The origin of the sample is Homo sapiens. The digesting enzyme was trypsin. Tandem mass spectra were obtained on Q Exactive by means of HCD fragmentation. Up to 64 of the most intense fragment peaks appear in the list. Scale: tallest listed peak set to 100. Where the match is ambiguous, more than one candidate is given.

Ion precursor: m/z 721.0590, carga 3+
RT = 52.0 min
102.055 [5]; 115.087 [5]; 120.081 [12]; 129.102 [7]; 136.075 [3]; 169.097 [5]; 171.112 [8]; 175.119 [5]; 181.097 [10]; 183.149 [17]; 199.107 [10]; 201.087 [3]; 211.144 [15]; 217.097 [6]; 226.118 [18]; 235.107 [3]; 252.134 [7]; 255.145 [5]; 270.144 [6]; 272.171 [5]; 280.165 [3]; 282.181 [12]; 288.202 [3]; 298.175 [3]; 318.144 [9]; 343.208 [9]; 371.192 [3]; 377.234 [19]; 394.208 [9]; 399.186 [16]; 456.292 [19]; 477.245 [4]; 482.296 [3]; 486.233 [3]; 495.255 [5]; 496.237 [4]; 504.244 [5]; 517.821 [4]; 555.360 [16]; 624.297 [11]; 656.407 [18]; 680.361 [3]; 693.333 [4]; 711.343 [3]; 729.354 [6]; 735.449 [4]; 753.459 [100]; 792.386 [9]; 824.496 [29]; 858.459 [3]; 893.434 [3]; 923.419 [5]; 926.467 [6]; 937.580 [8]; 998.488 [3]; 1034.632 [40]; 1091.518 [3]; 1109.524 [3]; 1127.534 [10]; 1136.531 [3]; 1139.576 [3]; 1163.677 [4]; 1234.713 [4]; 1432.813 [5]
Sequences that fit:
1) FSTPAPQPTAEPLAPTVLAPR 99%
Molecular formula: C99H157N25O29
Calculated mass: 2160.1579 Da
Intensity explained: 89%
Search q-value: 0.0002
Marked peaks: 753.459: y7, 1034.632: y10, 824.496: y8, 377.234: y7++, 456.292: y4, 226.118: internal-PQ, 656.407: y6, 183.149: internal-PL-CO, 555.360: y5, 399.186: internal-PTAE, 211.144: internal-PL, 120.081: imm F, 282.181: internal-PLA, 624.297: internal-PQPTAE, 199.107: internal-TP, 1127.534: b11, 181.097: internal-TP-H2O, 394.208: internal-PAPQ, 343.208: y3, 318.144: b3-H2O, 937.580: y9, 171.112: internal-TP-CO, 252.134: internal-TPA-H2O, 217.097: b2-H2O, 729.354: b7, 270.144: internal-TPA, 272.171: y2, 102.055: imm E, 255.145: y2-NH3, 1432.813: y14, 175.119: y1, 495.255: internal-PQPTA, 169.097: internal-PA, 504.244: b5, 517.821: y10++, 735.449: y7-H2O, 496.237: internal-PTAEP, 1163.677: y11, 1234.713: y12, 280.165: internal-PTV-H2O, 201.087: internal-AE, 1109.524: b11-H2O, 486.233: b5-H2O, 711.343: b7-H2O, 482.296: internal-PTVLA, 298.175: internal-PTV, 998.488: b10, 235.107: b2